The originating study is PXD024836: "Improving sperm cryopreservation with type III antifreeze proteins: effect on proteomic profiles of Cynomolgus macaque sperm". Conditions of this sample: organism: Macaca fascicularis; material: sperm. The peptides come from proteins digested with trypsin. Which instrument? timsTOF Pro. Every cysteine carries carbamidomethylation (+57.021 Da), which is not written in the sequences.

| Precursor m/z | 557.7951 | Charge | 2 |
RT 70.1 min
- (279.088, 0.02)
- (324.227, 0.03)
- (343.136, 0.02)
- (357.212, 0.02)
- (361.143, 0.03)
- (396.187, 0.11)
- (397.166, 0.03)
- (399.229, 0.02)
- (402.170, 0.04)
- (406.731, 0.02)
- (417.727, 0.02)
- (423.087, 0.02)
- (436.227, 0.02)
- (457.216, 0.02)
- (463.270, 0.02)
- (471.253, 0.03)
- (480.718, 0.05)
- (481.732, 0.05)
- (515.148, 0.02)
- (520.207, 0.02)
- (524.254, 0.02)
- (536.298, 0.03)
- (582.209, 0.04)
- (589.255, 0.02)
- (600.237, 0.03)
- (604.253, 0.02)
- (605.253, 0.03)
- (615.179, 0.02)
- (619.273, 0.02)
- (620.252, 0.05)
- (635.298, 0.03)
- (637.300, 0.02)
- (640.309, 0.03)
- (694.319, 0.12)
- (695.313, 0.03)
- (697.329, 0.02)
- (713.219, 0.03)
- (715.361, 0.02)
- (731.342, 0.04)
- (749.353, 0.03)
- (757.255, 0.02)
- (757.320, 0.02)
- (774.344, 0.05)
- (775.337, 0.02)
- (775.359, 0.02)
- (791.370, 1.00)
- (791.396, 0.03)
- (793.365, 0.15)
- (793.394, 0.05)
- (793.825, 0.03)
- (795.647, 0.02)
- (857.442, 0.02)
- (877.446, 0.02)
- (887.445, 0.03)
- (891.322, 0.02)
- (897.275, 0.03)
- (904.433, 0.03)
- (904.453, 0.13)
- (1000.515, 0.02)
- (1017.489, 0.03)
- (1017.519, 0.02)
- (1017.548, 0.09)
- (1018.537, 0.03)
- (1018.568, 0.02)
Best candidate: PLLPGNSFNR
Assignment confidence: 99%
Other candidates: none found
Chemical formula: C50H79N15O14; Calculated monoisotopic mass: 1113.5931 Da; Error: -15.6 ppm; Intensity explained: 50%; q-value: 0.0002; Neutral mass: 1113.576 Da; Specificity: one end was not made by the enzyme
Annotated peaks: b3 = 324.227 | y7++ = 396.187 | y3 = 436.227 | y5 = 637.300 | y6 = 694.319 | y7-NH3 = 774.344 | y7 = 791.370 | y8 = 904.453 | y9-NH3 = 1000.515 | y9 = 1017.548